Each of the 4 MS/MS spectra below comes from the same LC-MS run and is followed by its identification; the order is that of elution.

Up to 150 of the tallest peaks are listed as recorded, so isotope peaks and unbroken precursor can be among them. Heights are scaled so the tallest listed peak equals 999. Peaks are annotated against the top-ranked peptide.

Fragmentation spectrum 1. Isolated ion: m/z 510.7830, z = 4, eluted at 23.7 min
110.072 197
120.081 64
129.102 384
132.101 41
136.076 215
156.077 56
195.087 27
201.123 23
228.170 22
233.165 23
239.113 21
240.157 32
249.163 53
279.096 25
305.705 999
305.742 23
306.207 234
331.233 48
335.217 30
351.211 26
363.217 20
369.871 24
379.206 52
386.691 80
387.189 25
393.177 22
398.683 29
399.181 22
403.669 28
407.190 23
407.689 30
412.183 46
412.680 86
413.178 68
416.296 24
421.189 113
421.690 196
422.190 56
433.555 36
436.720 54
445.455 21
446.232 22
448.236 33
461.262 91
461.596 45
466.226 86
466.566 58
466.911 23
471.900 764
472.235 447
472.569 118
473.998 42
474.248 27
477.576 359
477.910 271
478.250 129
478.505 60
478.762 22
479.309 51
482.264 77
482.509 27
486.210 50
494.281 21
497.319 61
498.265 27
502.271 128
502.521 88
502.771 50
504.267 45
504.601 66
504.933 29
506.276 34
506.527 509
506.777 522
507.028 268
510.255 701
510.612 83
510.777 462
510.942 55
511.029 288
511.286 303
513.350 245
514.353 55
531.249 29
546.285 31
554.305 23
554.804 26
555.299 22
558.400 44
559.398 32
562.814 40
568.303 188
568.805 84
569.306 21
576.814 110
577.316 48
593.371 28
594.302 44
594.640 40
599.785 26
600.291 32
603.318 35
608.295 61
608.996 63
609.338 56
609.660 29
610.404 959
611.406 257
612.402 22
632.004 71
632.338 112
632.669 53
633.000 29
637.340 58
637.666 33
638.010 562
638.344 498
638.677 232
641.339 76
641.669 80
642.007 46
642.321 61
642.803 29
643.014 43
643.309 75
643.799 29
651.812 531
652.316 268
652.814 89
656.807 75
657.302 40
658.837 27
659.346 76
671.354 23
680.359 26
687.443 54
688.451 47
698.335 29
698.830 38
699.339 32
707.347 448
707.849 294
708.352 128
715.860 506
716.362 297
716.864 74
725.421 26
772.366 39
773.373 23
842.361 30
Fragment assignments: y_1 at 132.101, y_3 at 416.296, y_4 at 513.350, y_5 at 610.404, y_5++ at 305.705, y_6 at 725.421, y_6++ at 363.217, y_11+++ at 461.262, y_12+++ at 504.267, y_15+++ at 608.996, y_16+++ at 638.010, y_16++++ at 478.762, b_6 at 659.346, b_10++ at 576.814, b_12++ at 715.860, b_12+++ at 477.576, b_15+++ at 594.302, y_5-NH3 at 593.371, y_9-H2O++ at 554.804, b_6-H2O at 641.339, b_6-NH3 at 642.321, b_10-NH3++ at 568.303, b_12-NH3++ at 707.347, precursor-H2O++++ at 506.276, precursor-NH3++++ at 506.527, internal-TH at 239.113, internal-YD at 279.096, internal-PPR at 351.211, internal-PPRK at 479.309, internal-VRTH at 494.281, immonium H at 110.072, immonium Y at 136.076, y_5++ isotope at 306.207, y_11+++ isotope at 461.596, b_12+++ isotope at 477.910, y_12+++ isotope at 504.601, y_12+++ 2nd isotope at 504.933, precursor-NH3++++ isotope at 506.777, precursor-NH3++++ 2nd isotope at 507.028, y_4 isotope at 514.353, b_10-NH3++ isotope at 568.805, b_10-NH3++ 2nd isotope at 569.306, b_10++ isotope at 577.316, b_15+++ isotope at 594.640, y_5 isotope at 611.406, y_16+++ isotope at 638.344, y_16+++ 2nd isotope at 638.677, b_12-NH3++ isotope at 707.849, b_12-NH3++ 2nd isotope at 708.352, b_12++ isotope at 716.362, b_12++ 2nd isotope at 716.864
Best candidate: KSSRAEVRTHYDPPRKL
Probability: 99%
Formula: C88H146N30O26

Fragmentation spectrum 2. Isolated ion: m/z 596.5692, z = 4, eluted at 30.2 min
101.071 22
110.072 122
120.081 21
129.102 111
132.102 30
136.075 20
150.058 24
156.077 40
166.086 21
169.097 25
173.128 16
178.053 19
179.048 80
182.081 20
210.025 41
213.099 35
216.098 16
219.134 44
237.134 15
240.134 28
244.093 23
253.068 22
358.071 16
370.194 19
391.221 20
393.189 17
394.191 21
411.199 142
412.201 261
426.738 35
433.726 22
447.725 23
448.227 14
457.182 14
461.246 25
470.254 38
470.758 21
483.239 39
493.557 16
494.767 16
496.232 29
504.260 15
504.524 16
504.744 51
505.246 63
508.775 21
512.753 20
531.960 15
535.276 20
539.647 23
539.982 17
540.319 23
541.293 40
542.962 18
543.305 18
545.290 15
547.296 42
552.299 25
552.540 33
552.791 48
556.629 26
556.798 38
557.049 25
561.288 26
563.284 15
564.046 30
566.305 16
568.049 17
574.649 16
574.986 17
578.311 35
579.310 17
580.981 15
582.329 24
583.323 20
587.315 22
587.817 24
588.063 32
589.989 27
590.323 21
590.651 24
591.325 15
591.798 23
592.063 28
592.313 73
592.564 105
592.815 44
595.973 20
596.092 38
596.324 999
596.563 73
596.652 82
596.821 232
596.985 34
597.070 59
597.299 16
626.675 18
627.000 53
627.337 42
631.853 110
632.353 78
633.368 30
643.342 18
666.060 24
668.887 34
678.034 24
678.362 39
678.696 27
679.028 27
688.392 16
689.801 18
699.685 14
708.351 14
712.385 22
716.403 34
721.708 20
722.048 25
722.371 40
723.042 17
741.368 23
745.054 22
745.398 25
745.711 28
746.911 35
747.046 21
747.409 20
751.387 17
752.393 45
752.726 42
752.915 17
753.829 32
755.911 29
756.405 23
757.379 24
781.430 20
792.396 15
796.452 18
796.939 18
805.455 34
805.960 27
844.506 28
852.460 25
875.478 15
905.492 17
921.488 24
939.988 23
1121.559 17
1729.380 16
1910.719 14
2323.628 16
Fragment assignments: y_1 at 132.102, y_6 at 716.403, y_7 at 844.506, y_10++ at 583.323, y_11++ at 631.853, y_12++ at 688.392, y_14+++ at 542.962, y_15+++ at 580.981, y_16++ at 921.488, y_20+++ at 752.393, b_6 at 643.342, b_7 at 757.379, b_8++ at 447.725, b_9++ at 504.744, b_10 at 1121.559, b_10++ at 561.288, b_15+++ at 556.629, b_20+++ at 751.387, b_2-NH3 at 169.097, b_7-H2O++ at 370.194, b_9-NH3++ at 496.232, precursor-H2O++++ at 592.063, precursor-NH3++++ at 592.313, internal-PPSHK at 547.296, immonium H at 110.072, b_8++ isotope at 448.227, b_9++ isotope at 505.246, precursor-NH3++++ isotope at 592.564, precursor-NH3++++ 2nd isotope at 592.815, y_11++ isotope at 632.353, y_20+++ isotope at 752.726
Best candidate: KGNIETNHNLPPSHKSRNNIL
Probability: 99%
Formula: C101H167N35O32

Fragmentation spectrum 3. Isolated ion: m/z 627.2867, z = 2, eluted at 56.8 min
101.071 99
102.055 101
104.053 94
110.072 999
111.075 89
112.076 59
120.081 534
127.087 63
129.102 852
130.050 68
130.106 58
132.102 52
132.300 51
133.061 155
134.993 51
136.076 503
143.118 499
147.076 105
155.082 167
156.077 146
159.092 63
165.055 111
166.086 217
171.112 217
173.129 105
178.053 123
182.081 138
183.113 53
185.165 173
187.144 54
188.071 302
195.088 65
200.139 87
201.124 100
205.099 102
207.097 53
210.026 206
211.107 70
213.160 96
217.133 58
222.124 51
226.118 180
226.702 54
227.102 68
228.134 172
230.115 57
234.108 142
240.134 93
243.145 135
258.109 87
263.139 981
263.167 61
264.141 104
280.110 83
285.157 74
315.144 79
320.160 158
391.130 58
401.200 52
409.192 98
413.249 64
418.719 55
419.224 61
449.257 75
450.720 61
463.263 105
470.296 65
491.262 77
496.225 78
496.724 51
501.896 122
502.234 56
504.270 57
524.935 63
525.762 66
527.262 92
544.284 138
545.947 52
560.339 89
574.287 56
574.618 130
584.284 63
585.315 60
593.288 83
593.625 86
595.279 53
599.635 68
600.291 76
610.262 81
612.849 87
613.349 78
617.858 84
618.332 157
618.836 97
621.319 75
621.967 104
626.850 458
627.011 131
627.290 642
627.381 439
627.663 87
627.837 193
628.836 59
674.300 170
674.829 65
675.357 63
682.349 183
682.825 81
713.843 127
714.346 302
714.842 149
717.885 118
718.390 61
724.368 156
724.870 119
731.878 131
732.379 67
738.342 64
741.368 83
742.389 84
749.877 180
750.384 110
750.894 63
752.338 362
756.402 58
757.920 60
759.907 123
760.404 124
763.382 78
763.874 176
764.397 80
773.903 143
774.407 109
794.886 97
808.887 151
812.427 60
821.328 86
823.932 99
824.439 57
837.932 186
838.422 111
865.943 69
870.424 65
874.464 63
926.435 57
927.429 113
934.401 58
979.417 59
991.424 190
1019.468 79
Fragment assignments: y_1 at 166.086, y_2 at 263.139, y_3 at 320.160, b_2 at 171.112, b_3 at 285.157, b_4 at 413.249, b_5 at 544.284, b_9 at 934.401, b_10 at 991.424, b_10++ at 496.225, b_5-NH3 at 527.262, b_6-NH3 at 584.284, b_8-CH4SO at 741.368, b_10-CH4SO at 927.429, a_2 at 143.118, precursor++ at 627.290, internal-GGM[+15.9949]E at 391.130, immonium E at 102.055, immonium M at 104.053, immonium F at 120.081, y_2 isotope at 264.141, b_10++ isotope at 496.724
Best candidate: GINKMGGM[+15.9949]EGPF
Probability: 85%
Alternatives: GINKM[+15.9949]GGMEGPF (confidence 15%)
The peaks do not settle the modification site.
Formula: C53H84N14O17S2

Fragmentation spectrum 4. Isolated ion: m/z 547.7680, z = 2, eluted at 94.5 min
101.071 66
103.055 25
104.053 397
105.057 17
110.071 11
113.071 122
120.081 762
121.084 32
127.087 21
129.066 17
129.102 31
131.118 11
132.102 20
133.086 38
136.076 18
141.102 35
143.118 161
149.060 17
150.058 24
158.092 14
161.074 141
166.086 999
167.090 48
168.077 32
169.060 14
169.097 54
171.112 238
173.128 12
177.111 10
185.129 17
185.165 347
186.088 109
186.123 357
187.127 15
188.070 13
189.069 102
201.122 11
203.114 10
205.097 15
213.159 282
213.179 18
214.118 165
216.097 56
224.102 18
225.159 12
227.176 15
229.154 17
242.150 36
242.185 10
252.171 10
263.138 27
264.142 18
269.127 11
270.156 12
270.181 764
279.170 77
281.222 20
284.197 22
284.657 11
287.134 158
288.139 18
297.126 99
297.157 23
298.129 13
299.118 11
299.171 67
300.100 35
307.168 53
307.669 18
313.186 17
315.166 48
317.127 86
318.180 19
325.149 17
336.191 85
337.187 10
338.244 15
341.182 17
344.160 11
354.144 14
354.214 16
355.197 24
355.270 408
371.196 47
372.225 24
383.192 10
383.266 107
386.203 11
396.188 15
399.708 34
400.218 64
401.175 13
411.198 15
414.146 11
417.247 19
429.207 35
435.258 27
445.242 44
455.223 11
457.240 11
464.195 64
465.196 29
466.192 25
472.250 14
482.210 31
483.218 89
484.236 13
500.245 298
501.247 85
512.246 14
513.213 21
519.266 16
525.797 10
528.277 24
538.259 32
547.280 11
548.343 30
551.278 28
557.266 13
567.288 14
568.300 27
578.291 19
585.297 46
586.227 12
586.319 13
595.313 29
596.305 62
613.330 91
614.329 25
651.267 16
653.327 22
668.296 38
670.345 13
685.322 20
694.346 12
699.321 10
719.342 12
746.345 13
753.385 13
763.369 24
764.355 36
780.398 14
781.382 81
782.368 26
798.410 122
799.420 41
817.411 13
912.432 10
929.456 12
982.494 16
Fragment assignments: y_1 at 166.086, y_2 at 297.126, y_3 at 354.144, y_4 at 482.210, b_2 at 214.118, b_3 at 315.166, b_4 at 429.207, b_5 at 500.245, b_6 at 613.330, b_8 at 798.410, b_9 at 929.456, y_4-H2O at 464.195, b_3-H2O at 297.157, b_4-H2O at 411.198, b_5-NH3 at 483.218, b_6-H2O at 595.313, b_6-NH3 at 596.305, b_8-H2O at 780.398, b_8-NH3 at 781.382, a_2 at 186.123, a_5 at 472.250, internal-NA-CO at 158.092, internal-GM-CO at 161.074, internal-VT-CO at 173.128, internal-AI at 185.129, internal-NA at 186.088, internal-GM at 189.069, internal-VT at 201.122, internal-TN at 216.097, internal-IQ at 242.150, internal-TNA at 287.134, internal-NAI at 299.171, internal-AIQ at 313.186, internal-QGM at 317.127, internal-VTNA at 386.203, internal-TNAI at 400.218, immonium Q at 101.071, immonium M at 104.053, immonium F at 120.081, immonium M isotope at 105.057, immonium F isotope at 121.084, y_1 isotope at 167.090, a_2 isotope at 187.127, internal-TNA isotope at 288.139, y_2 isotope at 298.129, y_4-H2O isotope at 465.196, b_5 isotope at 501.247, b_6 isotope at 614.329, b_8 isotope at 799.420
Best candidate: NVTNAIQGMF
Probability: 99%
Formula: C47H75N13O15S

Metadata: Sampled organism(s): Homo sapiens. Recorded for this sample: material: prefrontal cortex, sarkosyl-insoluble filament extract; clinical group: FTLD-TDP type C; extract: sarkosyl-insoluble, chymotrypsin digest; fraction: 4. The digestion used chymotrypsin. Instrument used: Q Exactive Plus. Fragmentation used: HCD.